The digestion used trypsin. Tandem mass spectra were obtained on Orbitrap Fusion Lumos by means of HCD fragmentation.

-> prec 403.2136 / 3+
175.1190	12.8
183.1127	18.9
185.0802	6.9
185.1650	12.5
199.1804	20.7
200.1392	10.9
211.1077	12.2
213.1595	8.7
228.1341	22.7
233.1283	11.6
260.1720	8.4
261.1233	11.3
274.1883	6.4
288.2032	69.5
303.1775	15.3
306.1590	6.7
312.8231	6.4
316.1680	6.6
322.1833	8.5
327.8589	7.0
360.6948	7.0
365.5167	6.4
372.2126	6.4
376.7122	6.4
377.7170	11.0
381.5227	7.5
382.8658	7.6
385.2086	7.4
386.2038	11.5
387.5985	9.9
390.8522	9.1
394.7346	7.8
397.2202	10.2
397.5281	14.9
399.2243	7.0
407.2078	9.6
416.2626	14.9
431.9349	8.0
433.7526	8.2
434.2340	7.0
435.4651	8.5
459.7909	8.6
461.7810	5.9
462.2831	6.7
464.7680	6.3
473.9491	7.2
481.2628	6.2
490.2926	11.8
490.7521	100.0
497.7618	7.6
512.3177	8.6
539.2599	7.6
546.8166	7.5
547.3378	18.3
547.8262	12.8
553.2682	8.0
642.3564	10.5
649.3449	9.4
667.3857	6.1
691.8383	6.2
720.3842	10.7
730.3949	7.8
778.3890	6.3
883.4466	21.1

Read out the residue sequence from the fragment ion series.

Precursor: m/z 403.2136; charge: 3+; neutral mass: 1206.619 Da.

Beginning at water plus a proton (19.018), read the y ions from the C-terminus:
y1 175.1190: +156.1012 = R
y2 306.1590: +131.0400 = M
y3 407.2078: +101.0488 = T
y(n) 649.3449: +242.1371 = tentatively E + L/I, or K + N, order unknown
y(n) 720.3842: +71.0393 = A
y(n) 883.4466: +163.0624 = Y
Last y -> MH+ (whole peptide): 324.18 = an unresolved gap

Partial sequence: {324.18}YA{242.1371}TMR.

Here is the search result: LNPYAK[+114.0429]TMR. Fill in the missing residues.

324.18 Da is LNP, whose residues add up to 324.180.
242.1371 Da is K[+114.0429], whose residues add up to 242.138.
Peptide mass: 1206.618 Da (calculated).

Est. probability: 99%
Explained peaks: y1 at 175.1190, a2 at 200.1392, b2-17 at 211.1077, b2 at 228.1341, y2 at 306.1590, y4-18^2+ at 316.1680, y5^2+ at 360.6948, y8^3+ at 365.5167, y3 at 407.2078, y7^2+ at 490.7521, y8-17^2+ at 539.2599, y4 at 649.3449, y5 at 720.3842, y6 at 883.4466